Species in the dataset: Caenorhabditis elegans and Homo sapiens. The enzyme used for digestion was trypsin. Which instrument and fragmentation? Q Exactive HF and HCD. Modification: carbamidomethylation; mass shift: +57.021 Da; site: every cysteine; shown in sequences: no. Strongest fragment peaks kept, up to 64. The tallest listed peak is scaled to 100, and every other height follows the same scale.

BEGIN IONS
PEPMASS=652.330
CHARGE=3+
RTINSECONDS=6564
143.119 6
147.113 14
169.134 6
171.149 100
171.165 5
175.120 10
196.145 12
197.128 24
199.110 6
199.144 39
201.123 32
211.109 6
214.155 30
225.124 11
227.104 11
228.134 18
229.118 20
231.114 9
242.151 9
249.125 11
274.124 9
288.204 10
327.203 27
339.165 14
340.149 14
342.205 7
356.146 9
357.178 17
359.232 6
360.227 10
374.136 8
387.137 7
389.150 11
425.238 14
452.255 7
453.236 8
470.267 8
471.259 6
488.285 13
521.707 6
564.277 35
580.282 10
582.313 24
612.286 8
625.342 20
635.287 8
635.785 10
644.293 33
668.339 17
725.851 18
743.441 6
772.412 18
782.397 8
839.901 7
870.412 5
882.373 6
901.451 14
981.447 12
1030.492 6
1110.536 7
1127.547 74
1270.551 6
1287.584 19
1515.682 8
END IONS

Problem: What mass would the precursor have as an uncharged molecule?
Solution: Using (m/z − 1.00728) × 3, the mass is 1953.968 Da.

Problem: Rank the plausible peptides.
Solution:
1. VVQIDICPEEFHQNVK (99%)

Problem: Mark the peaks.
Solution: 147.11 y1+, 360.23 y3+, 488.29 y4+, 625.34 y5+, 772.41 y6+, 901.45 y7+, 1030.49 y8+, 1127.55 y9+, 564.28 y9++, 1287.58 y10+, 644.29 y10++, 1515.68 y12+, 199.14 b2+, 327.20 b3+, 471.26 y4-NH3+, 1270.55 y10-NH3+, 635.29 y10-H2O++, 635.79 y10-NH3++, 870.41 y14-NH3++, 171.15 a2+, 199.11 int PE-CO, 201.12 int ID-CO, 214.16 int QI-CO, 227.10 int PE, 228.13 int VQ, 229.12 int ID, 242.15 int QI, 274.12 int IC, 342.21 int IDI, 356.15 int PEE, 357.18 int QID, 389.15 int DIC

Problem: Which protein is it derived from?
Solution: 2-hydroxyacyl-CoA lyase (hacl-1, Q17474, Caenorhabditis elegans), residues 360 to 375.